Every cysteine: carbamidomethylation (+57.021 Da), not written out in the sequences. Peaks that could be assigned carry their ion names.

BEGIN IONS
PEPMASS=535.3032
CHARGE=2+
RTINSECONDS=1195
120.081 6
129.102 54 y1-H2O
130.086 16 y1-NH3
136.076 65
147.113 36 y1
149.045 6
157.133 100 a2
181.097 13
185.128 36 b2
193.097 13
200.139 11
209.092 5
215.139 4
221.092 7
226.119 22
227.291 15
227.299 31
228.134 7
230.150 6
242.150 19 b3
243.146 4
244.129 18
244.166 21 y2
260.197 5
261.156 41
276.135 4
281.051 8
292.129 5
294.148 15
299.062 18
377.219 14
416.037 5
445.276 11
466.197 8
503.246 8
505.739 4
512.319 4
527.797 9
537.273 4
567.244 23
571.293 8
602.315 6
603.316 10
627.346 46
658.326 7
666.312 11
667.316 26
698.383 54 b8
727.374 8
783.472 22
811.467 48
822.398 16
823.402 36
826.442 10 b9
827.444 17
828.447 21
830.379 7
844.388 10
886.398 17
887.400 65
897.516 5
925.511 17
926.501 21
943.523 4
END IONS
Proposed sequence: ALGSAAQVQPK, secure
Elemental formula: C46H80N14O15; Monoisotopic mass: 1068.5928 Da; Error: -0.9 ppm; Matched intensity: 29%; Bond coverage: 5 of 10; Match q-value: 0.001; Source protein: Glutamate receptor ionotropic, NMDA 3B (GRIN3B, O60391); Residues: 303-313; Species: Homo sapiens; Neutral mass: 1068.592 Da

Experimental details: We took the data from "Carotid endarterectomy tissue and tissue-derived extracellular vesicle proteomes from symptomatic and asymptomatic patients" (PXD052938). Biological source: Homo sapiens. Digestion: trypsin. The fragmentation method was HCD, and the measurements were made on Orbitrap Exploris 480.